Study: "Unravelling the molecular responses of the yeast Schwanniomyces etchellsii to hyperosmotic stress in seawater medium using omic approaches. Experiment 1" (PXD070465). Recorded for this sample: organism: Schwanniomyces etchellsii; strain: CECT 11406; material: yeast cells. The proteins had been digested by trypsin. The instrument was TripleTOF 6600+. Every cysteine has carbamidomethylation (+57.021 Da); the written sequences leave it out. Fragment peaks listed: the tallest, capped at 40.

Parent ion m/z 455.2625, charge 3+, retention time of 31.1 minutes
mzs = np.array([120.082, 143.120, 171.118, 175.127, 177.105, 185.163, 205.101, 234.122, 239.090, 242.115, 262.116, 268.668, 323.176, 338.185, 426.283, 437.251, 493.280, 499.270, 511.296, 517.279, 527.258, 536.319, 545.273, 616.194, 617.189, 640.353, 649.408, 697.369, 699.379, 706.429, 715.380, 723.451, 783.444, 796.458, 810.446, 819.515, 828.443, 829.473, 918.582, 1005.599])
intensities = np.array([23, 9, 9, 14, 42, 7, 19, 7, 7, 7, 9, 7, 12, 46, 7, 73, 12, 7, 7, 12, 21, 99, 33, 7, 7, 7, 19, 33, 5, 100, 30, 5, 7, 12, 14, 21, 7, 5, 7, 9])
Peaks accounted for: 706.429 is y6 | 536.319 is y4 | 437.251 is y3 | 338.185 is y2 | 177.105 is a2 | 545.273 is b6 | 697.369 is b8-H2O | 715.380 is b8 | 120.082 is imm F | 527.258 is b6-H2O | 819.515 is y7 | 649.408 is y5 | 205.101 is b2 | 810.446 is b9-H2O | 517.279 is a6 | 1005.599 is y9 | 262.116 is b3 | 234.122 is a3 | 242.115 is GPS internal | 268.668 is y4^2 | 640.353 is b7-H2O | 918.582 is y8
ID: GFGPSVIGIVVYR
Probability: 99%
Molecular formula: C65H102N16O16 | Mass error: -0.2 ppm | Share of listed intensity explained: 81% | Cleavages seen: 10 of 12 | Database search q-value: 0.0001 | Precursor neutral mass: 1362.766 Da | Order taken from the database: G1-F2, Y12-R13